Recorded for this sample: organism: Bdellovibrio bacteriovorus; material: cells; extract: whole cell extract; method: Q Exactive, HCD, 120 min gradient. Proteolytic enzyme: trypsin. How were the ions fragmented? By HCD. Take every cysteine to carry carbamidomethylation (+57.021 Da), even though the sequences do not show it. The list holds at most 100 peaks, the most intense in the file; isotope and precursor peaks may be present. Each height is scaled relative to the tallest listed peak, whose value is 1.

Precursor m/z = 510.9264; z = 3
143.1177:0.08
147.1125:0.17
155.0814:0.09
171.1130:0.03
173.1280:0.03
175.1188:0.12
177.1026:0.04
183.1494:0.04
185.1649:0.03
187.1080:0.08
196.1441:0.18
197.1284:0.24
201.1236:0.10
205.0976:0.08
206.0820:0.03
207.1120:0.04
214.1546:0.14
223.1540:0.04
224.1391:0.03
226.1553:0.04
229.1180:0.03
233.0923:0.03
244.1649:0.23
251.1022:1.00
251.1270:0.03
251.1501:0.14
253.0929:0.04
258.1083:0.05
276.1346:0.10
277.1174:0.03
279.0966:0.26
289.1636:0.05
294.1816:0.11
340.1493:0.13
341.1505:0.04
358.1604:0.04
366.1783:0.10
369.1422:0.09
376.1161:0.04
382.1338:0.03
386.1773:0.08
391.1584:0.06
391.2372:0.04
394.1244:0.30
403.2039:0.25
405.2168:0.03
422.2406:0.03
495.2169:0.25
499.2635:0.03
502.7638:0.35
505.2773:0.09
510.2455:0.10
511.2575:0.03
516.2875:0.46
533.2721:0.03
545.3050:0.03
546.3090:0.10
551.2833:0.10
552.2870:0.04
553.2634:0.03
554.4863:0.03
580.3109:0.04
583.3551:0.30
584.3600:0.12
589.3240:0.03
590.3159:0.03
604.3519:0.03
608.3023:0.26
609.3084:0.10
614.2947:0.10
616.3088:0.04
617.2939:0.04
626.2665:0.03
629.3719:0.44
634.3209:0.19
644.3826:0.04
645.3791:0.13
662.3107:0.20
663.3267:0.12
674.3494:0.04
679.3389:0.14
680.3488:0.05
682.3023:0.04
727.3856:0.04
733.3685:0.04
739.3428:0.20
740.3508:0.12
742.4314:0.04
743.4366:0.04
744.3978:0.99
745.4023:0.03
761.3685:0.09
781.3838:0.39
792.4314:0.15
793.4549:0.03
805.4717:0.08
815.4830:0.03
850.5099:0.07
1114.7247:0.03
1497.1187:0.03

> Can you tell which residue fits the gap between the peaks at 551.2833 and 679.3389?
Gap of 128.0556 observed, consistent with residue mass 128.0586 for glutamine (Q).

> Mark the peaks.
147.1125,y1 +K
294.1816,y2 +F
422.2406,y3 +Q
551.2833,y4 +E
679.3389,y5 +Q
792.4314,y6 +L
251.1501,b2 +LH
366.1783,b3 +D
495.2169,b4 +E
608.3023,b5 +L
739.3428,b6 +M
405.2168,y3-NH3
533.2721,y4-H2O
662.3107,y5-NH3
223.1540,a2
580.3109,a5
552.2870,y4+i
609.3084,b5+i
740.3508,b6+i

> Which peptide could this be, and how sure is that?
  LHDELMLQEQFK, 99%
Further peaks fit a co-eluting peptide: DYDLLNNR, charge 2, m/z 511.75; its peaks: y1 175.1188, b2 279.0966, y2 289.1636, b3 394.1244, y3 403.2039, y4 516.2875, y5 629.3719, y6 744.3978